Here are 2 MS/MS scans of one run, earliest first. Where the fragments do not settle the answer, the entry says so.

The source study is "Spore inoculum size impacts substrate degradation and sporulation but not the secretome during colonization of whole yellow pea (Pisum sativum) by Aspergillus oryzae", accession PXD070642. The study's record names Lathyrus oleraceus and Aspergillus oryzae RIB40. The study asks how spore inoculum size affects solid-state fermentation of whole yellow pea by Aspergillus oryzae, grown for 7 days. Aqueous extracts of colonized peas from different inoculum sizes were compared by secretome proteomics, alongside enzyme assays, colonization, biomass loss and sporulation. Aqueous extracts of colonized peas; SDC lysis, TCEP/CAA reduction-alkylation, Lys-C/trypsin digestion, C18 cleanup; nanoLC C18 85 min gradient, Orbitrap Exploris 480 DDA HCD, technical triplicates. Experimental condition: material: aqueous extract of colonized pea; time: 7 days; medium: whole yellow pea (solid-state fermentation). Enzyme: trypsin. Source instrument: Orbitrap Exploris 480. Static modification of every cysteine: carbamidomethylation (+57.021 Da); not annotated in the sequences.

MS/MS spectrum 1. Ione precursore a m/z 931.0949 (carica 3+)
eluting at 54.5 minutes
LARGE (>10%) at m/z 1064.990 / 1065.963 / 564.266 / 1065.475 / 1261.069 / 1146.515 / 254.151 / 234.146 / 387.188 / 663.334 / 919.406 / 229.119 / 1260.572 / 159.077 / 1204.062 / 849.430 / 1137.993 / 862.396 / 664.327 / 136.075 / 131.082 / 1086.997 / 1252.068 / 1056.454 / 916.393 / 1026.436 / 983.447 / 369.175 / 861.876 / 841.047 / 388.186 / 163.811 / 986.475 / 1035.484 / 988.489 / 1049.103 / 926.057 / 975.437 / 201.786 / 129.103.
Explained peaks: 234.15 (y2 +SK) | 564.27 (y5 +SQD) | 849.43 (y7 +WV) | 986.48 (y8 +H) | 664.33 (y11++ +NIN) | 919.41 (y15++) | 983.45 (y16++ +Q) | 1146.52 (y18++ +YY) | 1260.57 (y20++ +DL) | 159.08 (b2 +GT) | 387.19 (b4 +ID) | 663.33 (b6 +LY) | 1064.99 (b17++) | 129.10 (y1-H2O) | 1137.99 (y18-NH3++) | 1252.07 (y20-NH3++) | 254.15 (b3-H2O) | 369.18 (b4-H2O) | 1056.45 (b17-NH3++) | 131.08 (a2) | 229.12 (int. ID) | 136.08 (imm(Y)) | 1261.07 (y20++ 13C)
Top hit: GTIDLYYQDHQ[Deamidated]ENINHWVSQDSK (confidence 0.40); or GTIDLYYQDHQENIN[Deamidated]HWVSQDSK (confidence 0.20); or GTIDLYYQDHQEN[Deamidated]INHWVSQDSK (confidence 0.20); or GTIDLYYQ[Deamidated]DHQENINHWVSQDSK (confidence 0.15)
Too few site-determining ions to place the modification firmly.
Protein match: SspA (sspA, C5H8J4)

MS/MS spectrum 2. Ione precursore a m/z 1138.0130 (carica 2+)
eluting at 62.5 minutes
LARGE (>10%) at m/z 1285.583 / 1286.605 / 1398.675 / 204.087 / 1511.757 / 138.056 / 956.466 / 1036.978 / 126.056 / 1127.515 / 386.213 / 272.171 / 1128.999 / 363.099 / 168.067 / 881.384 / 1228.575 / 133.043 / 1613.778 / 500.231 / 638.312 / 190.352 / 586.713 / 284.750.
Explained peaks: 272.17 (y2 +PR) | 386.21 (y3 +N) | 638.31 (y5 +HD) | 881.38 (y7 +EN) | 1127.52 (y9 +FV) | 1228.58 (y10 +T) | 1285.58 (y11 +G) | 1398.68 (y12 +L) | 1511.76 (y13 +L) | 956.47 (y17++) | 363.10 (b3 +SDC) | 1129.00 (precursor-NH3++) | 133.04 (imm(C(cam)))
Top hit: SDCPDSTLLGTFVENHDNPR at M+1 (confidence 0.99)
Chemical formula: C94H144N28O36S
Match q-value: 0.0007